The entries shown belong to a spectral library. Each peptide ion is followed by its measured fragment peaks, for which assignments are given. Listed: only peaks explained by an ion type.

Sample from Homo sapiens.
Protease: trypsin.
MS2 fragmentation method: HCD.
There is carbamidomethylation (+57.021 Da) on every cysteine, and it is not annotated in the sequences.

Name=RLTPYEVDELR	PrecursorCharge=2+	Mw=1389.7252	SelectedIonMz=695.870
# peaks
102.056   21 = immonium E
112.088   18 = immonium R-17
136.076   30 = immonium Y
157.109   13 = y1-18
158.093   15 = y1-17
175.120   93 = y1
187.108   11 = int VD-28
215.103   10 = int VD
271.177   12 = y2-17
288.204   100 = y2
371.243   9 = b3
417.247   61 = y3
686.867   13 = precursor-18^2
687.360   74 = precursor-17^2
760.402   22 = b6
859.470   8 = b7
957.478   9 = b8-17
974.498   53 = b8
1020.503   18 = y8
1103.541   49 = b9
1234.641   12 = y10
Chance of being right: 99%

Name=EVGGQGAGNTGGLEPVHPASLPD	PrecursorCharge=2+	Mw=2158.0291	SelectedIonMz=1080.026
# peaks
186.088   11 = int GQ
201.124   18 = a2
229.119   8 = b2
231.098   100 = y2
243.109   30 = int GGQ
268.129   10 = b3-18
300.129   9 = int GGQG
325.152   14 = b4-18
334.187   8 = int PVH
342.179   20 = int VGGQ
344.185   10 = y3
369.215   18 = int PASL
453.210   21 = b5-18
471.222   10 = b5
510.232   65 = b6-18
581.269   24 = b7-18
589.314   8 = int PVHPAS
599.301   37 = y6
638.290   8 = b8-18
718.357   12 = y7-18
736.367   22 = y7
853.387   15 = b10-18
854.374   9 = b10-17
932.487   66 = y9
1043.528   10 = y10-18
1061.530   19 = y10
1174.627   9 = y11
1210.540   7 = b14-17
1231.633   20 = y12
1288.656   48 = y13
1389.698   32 = y14
1503.748   15 = y15
1542.772   8 = y16-18
1543.748   14 = y16-17
1631.797   13 = y17
1688.820   31 = y18
Chance of being right: 99%

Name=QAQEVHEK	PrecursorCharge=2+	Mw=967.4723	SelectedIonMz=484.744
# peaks
72.082   11 = immonium V
84.045   34 = immonium E-18
84.082   100 = immonium K-17
101.072   54 = a1
102.056   18 = immonium E
110.072   40 = immonium H
129.103   82 = y1-18
130.087   40 = y1-17
147.113   66 = y1
172.109   20 = a2
182.093   20 = b2-18
183.077   25 = b2-17
200.104   10 = b2
239.115   10 = int HE-28
258.109   11 = int QE
258.146   28 = y2-18
267.111   20 = int HE
276.158   22 = y2
311.136   37 = b3-17
338.166   21 = b6-18^2
376.685   23 = y6-17^2
402.688   15 = b7-18^2
403.184   9 = b7-17^2
413.215   41 = y3
439.194   9 = b4-18
475.739   61 = precursor-18^2
512.285   22 = y4
538.264   18 = b5-18
641.329   24 = y5
752.360   13 = y6-17
Chance of being right: 99%

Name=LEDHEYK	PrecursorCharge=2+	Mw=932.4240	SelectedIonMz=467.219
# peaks
84.045   18 = immonium E-18
84.082   52 = immonium K-17
86.097   100 = immonium L/I
88.040   3 = immonium D
102.056   16 = immonium E
110.072   14 = immonium H
129.103   41 = y1-18
130.087   21 = y1-17
136.076   4 = immonium Y
147.113   29 = y1
215.140   22 = a2
243.134   7 = b2
310.177   9 = y2
364.124   4 = int EDH-18
382.137   12 = int EDH
401.674   4 = y6-18^2
421.210   4 = y3-18
439.216   3 = y3
511.181   5 = int EDHE
576.281   6 = y4
624.261   3 = b5
691.306   9 = y5
820.348   6 = y6
Chance of being right: 99%